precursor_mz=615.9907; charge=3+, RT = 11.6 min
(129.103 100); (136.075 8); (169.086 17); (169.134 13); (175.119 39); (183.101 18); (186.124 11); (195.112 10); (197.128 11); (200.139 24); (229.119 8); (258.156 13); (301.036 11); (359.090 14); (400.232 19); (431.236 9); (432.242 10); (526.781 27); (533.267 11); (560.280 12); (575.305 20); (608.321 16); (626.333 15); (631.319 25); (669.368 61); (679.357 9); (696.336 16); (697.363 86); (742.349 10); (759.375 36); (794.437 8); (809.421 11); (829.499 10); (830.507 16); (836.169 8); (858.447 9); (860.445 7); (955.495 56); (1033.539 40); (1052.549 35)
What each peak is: int(PV-CO) (169.13), y1 (175.12), int(PP) (195.11), int(PV) (197.13), b2 (258.16), y3 (431.24), y9++ (526.78), y4 (560.28), y10++ (575.31), y5 (631.32), a7 (669.37), b7-H2O (679.36), b7 (697.36), y6-NH3 (742.35), y6 (759.38), y7 (858.45), y8 (955.50), y9 (1052.55)
What it could be: {"TRPSPSAPPPVQAEQQR": "secure"}
Chemical formula: C78H128N26O26 | Calculated mass: 1844.9493 Da | Error: +0.5 ppm | Matched intensity: 55% | From protein: Mannosylglycerate hydrolase MGH1-like glycoside hydrolase domain-containing protein (NITMOv2_0996, A0A0K2G902) | Protein positions: 4-20 | Taxon: Nitrospira moscoviensis | Measured neutral mass: 1844.950 Da | Order not shown by the fragments: T1-R2, P3-A7

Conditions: Source organism: Nitrospira moscoviensis. The sample: strain: M-1; genome: NZ_CP011801.1; material: cells; medium: NOB mineral salts medium with nitrite; setting: membrane bioreactor, steady state; extract: membrane protein fraction (DDM solubilised). Protease: trypsin. Spectra from Q Exactive.